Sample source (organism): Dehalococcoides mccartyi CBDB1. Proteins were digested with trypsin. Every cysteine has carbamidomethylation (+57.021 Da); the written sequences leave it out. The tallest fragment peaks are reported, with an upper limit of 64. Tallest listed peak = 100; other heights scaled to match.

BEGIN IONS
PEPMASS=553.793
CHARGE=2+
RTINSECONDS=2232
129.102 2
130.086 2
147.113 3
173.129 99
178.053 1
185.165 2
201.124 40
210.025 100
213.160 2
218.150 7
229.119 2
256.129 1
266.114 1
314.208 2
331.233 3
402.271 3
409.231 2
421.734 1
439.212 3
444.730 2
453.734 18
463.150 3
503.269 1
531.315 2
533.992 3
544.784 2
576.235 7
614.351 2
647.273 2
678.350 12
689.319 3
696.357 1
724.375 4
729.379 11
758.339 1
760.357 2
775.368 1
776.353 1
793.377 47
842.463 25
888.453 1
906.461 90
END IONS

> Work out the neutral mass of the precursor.
The value is 1105.571 Da, the product of (m/z − 1.00728) and 2.

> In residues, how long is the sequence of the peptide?
Number of residues: 10.

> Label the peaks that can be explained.
173.13 [a2], 906.46 [y8], 793.38 [y7], 201.12 [b2], 842.46 [y8-CH4SO], 453.73 [y8++], 678.35 [y6], 729.38 [y7-CH4SO], 218.15 [y2], 402.27 [y4], 463.15 [DM[+15.9949]EA internal], 147.11 [y1], 331.23 [y3], 531.32 [y5], 185.17 [VI-CO internal], 229.12 [ID internal], 314.21 [b3], 614.35 [y6-CH4SO], 444.73 [y8-H2O++], 129.10 [y1-H2O], 213.16 [VI internal], 130.09 [y1-NH3], 544.78 [p-H2O++], 776.35 [b7], 421.73 [y8-CH4SO++], 503.27 [y9++], 758.34 [b7-H2O], 775.37 [y7-H2O], 888.45 [y8-H2O]

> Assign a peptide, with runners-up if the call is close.
#1 TVIDM[+15.9949]EAIAK	secure, 99%

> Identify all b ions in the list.
b2, b3 and b7.

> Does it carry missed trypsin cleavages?
None present.

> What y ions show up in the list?
y1, y2, y3, y4, y5, y6, y7, y8 and y9.